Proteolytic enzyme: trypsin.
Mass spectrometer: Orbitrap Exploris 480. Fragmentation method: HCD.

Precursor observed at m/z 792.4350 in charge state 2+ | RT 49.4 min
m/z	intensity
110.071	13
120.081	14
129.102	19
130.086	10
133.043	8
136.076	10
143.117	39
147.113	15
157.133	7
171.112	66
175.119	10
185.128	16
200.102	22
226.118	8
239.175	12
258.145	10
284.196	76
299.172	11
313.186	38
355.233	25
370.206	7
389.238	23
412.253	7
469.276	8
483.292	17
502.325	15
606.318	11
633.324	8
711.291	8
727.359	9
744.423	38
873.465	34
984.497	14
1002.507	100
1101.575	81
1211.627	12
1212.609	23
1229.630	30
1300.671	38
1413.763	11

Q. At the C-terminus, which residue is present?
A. Lysine, symbol K.

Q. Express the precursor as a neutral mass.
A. Result 1582.855 Da; calc: (m/z − 1.00728) × 2.

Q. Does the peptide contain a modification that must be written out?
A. No.

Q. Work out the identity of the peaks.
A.
| m/z | ion |
|---|---|
| 129.10 | y1-H2O |
| 130.09 | y1-NH3 |
| 143.12 | a2 |
| 147.11 | y1 |
| 157.13 | int. LA-CO |
| 171.11 | b2 |
| 185.13 | int. LA |
| 200.10 | int. AQ |
| 258.15 | y2-H2O |
| 284.20 | b3 |
| 299.17 | int. AQV |
| 313.19 | int. LAQ |
| 355.23 | b4 |
| 389.24 | y3 |
| 412.25 | int. VLAQ |
| 483.29 | b5 |
| 502.33 | y4 |
| 606.32 | y11-H2O++ |
| 744.42 | y7 |
| 873.47 | y8 |
| 984.50 | y9-H2O |
| 1002.51 | y9 |
| 1101.58 | y10 |
| 1211.63 | y11-H2O |
| 1212.61 | y11-NH3 |
| 1229.63 | y11 |
| 1300.67 | y12 |
| 1413.76 | y13 |

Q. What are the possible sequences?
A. AVLAQVEEGNALLEK
Confidence: near certain
Not ruled out: none